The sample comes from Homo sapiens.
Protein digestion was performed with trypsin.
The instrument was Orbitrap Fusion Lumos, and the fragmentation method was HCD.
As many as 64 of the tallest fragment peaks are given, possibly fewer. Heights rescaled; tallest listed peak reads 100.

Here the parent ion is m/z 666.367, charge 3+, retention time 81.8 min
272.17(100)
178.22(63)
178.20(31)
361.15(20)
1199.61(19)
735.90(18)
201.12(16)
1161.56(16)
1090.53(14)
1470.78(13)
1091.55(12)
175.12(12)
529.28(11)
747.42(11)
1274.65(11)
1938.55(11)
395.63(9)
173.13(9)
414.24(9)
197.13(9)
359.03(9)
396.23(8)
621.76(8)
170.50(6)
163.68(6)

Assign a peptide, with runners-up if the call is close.
ISVGGLPVLASMTK[+114.0429]AADPR, probability 99%

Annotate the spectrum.
272.17 → y_2
735.90 → y_13++
201.12 → b_2
1161.56 → y_10
1090.53 → y_9
1470.78 → y_13
175.12 → y_1
529.28 → y_5
1274.65 → y_11
173.13 → a_2
414.24 → b_5
197.13 → int(PV)
396.23 → b_5-H2O

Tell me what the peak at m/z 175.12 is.
The ion y_1 gives the peak at m/z 175.12; it corresponds to the last residue (R), charge 1+.